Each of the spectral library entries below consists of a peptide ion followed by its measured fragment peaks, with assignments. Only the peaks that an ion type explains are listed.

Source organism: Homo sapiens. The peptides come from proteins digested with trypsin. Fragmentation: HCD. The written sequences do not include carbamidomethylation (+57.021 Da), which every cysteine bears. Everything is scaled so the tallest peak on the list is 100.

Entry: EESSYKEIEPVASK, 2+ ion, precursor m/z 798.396
129.103	91	y1-H2O+
130.087	24	y1-NH3+
136.076	21	imm(Y)
147.113	40	y1+
216.135	19	y2-H2O+
227.103	5	EP internal
231.098	9	a2+
234.146	91	y2+
241.082	19	b2-H2O+
259.093	19	b2+
268.167	17	PVA internal
287.173	7	y3-H2O+
292.164	10	YK internal
305.183	79	y3+
328.115	7	b3-H2O+
355.198	5	PVAS internal
371.226	5	KEI internal
404.250	8	y4+
415.145	15	b4-H2O+
483.294	5	y5-H2O+
500.274	7	KEIE internal
501.304	100	y5+
578.214	9	b5-H2O+
625.837	10	y11++
630.345	21	y6+
669.348	41	y12++
673.315	6	b12-NH3++
733.872	8	y13++
743.432	23	y7+
789.394	85	parent-H2O++
835.344	9	b7-H2O+
853.360	27	b7+
854.448	6	y8-H2O+
872.470	53	y8+
948.422	7	b8-H2O+
1000.564	57	y9+
1077.459	7	b9-H2O+
1078.474	10	b9-NH3+
1095.476	39	b9+
1163.625	17	y10+
1362.640	8	b12+
Certainty: 99%

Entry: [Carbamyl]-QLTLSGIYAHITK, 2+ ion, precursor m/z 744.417
129.103	28	y1-H2O+
136.076	23	imm(Y)
147.113	15	y1+
172.072	100	b1+
248.160	20	y2+
285.157	24	b2+
368.193	68	b3-H2O+
386.203	24	b3+
498.302	29	y4+
732.410	19	y6+
902.513	61	y8+
989.541	94	y9+
1102.619	50	y10+
1203.692	32	y11+
1316.763	22	y12+
Certainty: 99%

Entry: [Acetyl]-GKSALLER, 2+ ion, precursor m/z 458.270
175.119	12	y1+
200.139	2	a2+
211.108	7	b2-NH3+
215.139	2	LE-CO internal
228.134	29	b2+
243.134	1	LE internal
272.159	4	SAL internal
287.136	2	y2-NH3+
297.154	2	b3-H2O+
304.162	4	y2+
315.167	6	b3+
400.219	3	y3-NH3+
417.245	9	y3+
449.261	2	parent-H2O++
530.330	15	y4+
601.367	21	y5+
670.390	6	y6-H2O+
688.399	100	y6+
Certainty: 90%